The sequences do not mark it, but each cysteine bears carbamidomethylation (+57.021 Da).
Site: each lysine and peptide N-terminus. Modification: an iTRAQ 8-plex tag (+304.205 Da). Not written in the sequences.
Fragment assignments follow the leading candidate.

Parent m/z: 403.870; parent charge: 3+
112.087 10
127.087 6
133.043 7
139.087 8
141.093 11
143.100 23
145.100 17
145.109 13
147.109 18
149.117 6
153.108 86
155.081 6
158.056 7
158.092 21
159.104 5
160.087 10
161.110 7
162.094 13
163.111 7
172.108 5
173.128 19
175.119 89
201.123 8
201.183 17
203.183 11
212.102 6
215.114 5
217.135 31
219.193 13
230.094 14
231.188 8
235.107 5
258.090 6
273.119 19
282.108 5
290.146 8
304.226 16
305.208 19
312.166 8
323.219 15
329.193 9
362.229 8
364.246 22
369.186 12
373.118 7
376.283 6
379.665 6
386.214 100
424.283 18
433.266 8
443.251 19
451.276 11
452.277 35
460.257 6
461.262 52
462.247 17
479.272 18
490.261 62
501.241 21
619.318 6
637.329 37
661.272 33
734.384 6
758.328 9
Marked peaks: 175.12 y1 +R | 329.19 y3 +PG | 386.21 y4 +G | 501.24 y5 +D | 661.27 y6 +C | 758.33 y7 +P | 379.67 y7++ | 452.28 b1 +F | 158.09 y1-NH3 | 215.11 y2-NH3 | 312.17 y3-NH3 | 369.19 y4-NH3 | 424.28 a1 | 212.10 internal GPG | 373.12 internal PCD | 112.09 immonium R-NH3 | 133.04 immonium C(cam)
Call: FPCDGPGR
Probability: 99%
Runners-up: n/a
Molecular formula: C45[13C]7H80N15[15N]O15S
Explained intensity: 35%
Cleavages seen: 6 of 7
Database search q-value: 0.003
Measured neutral mass: 1208.588 Da
Residues the ladder does not order: P6-G7

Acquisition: This one is from Microcystis aeruginosa. Recorded for this sample: strain: FACHB-905; material: cells; medium: BG-11 with varied phosphorus; time: 7 days; mixed conditions: phosphorus 5.4 mg/L (2 replicates), 0.054 mg/L (3 replicates), 0 mg/L (3 replicates); fraction: SCX fraction 6. Protease for the digest: trypsin. Fragmentation by HCD; spectra measured on Q Exactive HF.